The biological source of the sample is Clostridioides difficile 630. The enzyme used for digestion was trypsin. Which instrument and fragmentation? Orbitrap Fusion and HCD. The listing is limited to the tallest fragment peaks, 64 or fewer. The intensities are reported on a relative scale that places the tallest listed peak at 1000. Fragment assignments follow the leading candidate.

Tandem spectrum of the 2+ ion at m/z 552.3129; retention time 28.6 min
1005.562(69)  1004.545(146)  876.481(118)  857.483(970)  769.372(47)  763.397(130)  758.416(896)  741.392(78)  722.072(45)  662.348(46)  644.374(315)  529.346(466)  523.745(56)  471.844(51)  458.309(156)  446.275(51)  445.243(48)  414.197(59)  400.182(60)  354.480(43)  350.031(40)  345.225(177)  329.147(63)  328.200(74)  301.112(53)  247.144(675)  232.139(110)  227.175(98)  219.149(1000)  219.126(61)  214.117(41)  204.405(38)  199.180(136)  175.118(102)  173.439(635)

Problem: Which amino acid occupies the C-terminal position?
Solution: Arginine [R].

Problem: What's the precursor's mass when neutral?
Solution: Neutral mass: 1102.611 Da; formula: (m/z − 1.00728) × 2.

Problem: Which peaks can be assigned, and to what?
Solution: 175.118 [y1], 199.180 [internal II-CO], 214.117 [internal VN], 219.149 [a2], 227.175 [internal II], 232.139 [y2], 247.144 [b2], 301.112 [internal NDA], 328.200 [b3-H2O], 329.147 [internal VND], 345.225 [y3], 400.182 [internal VNDA], 414.197 [internal NDAI], 458.309 [y4], 529.346 [y5], 644.374 [y6], 741.392 [b7-H2O], 758.416 [y7], 857.483 [y8], 1004.545 [y9]

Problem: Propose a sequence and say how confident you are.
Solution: VFVNDAIIGR - very high, 99%

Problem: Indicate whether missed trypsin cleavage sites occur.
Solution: Count: 0.